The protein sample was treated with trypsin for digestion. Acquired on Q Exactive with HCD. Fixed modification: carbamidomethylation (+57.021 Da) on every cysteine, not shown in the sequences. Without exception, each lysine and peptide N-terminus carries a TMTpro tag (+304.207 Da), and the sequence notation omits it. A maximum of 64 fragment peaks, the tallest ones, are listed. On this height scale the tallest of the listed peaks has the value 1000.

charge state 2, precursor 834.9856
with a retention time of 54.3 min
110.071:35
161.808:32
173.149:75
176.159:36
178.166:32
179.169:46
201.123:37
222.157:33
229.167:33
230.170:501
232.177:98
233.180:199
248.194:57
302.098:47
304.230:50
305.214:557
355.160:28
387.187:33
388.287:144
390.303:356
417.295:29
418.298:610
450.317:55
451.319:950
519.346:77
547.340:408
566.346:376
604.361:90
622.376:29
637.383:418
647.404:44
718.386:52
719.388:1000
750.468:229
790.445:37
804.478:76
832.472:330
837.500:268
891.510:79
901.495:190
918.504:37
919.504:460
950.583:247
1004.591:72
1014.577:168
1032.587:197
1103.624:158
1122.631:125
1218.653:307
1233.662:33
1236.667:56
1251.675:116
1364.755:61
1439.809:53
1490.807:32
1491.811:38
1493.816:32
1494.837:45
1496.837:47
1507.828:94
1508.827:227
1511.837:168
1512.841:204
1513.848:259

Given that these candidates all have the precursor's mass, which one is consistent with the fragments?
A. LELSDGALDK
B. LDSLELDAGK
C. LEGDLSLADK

LEGDLSLADK (C). Match counts for b and y ions: 10 for A, 4 for B and 17 for C.

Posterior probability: 0.99
Ion assignments:
719.388  b4
451.319  y1
418.298  b1
305.214  whole tag
919.504  b6
637.383  y3
547.340  b2
566.346  y2
390.303  a1
832.472  b5
1218.653  b9
837.500  y5
950.583  y6
750.468  y4
1032.587  b7
901.495  b6-H2O
1014.577  b7-H2O
1103.624  b8
1122.631  y8
1251.675  y9
604.361  b3
891.510  a6
519.346  a2
804.478  a5
1004.591  a7
302.098  internal EGD
201.123  internal LS
387.187  internal SLAD
1233.662  y9-H2O